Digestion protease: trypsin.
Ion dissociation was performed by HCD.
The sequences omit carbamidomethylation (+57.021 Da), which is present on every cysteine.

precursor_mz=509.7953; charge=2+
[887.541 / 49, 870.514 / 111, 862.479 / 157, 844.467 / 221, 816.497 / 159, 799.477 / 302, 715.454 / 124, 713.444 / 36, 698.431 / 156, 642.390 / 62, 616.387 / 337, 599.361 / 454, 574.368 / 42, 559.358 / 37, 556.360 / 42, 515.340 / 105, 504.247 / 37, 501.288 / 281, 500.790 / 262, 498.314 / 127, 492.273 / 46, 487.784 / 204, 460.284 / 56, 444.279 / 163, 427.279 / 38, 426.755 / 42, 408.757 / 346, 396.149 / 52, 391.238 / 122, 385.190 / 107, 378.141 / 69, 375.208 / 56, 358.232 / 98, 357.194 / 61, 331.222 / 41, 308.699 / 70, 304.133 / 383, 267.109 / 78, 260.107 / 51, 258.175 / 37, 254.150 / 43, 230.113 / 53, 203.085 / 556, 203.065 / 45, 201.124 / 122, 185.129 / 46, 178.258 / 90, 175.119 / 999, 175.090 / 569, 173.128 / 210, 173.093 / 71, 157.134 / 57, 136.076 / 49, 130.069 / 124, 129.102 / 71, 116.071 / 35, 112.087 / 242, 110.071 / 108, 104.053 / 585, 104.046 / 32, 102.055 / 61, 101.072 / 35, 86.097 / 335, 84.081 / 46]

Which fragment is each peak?
86.097: imm L/I; 104.053: imm M; 112.087: imm R-NH3; 157.134: AL-CO internal; 173.093: AT internal; 173.128: TV-CO internal; 175.090: a2+; 175.119: y1+; 185.129: AL internal; 201.124: TV internal; 203.085: b2+; 258.175: y4++; 304.133: b3+; 308.699: y5++; 331.222: y2+; 358.232: y6++; 385.190: b4-H2O+; 408.757: y7++; 427.279: y3-NH3+; 444.279: y8++; 498.314: y4-NH3+; 500.790: p-H2O++; 501.288: p-NH3++; 504.247: b5+; 515.340: y4+; 599.361: y5-NH3+; 616.387: y5+; 698.431: y6-NH3+; 715.454: y6+; 799.477: y7-NH3+; 816.497: y7+; 844.467: b8+; 870.514: y8-NH3+; 887.541: y8+

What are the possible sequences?
1. MATVTALRR: 0.99

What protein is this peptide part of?
Fructose-bisphosphate aldolase A (ALDOA, P00883, Oryctolagus cuniculus), residues 251 to 259 (other genes whose proteins hold it: 3).

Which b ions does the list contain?
b2, b3, b5 and b8.

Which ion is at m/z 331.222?
What appears at m/z 331.222 is y2+, namely the last 2 residues (RR), charge 1+.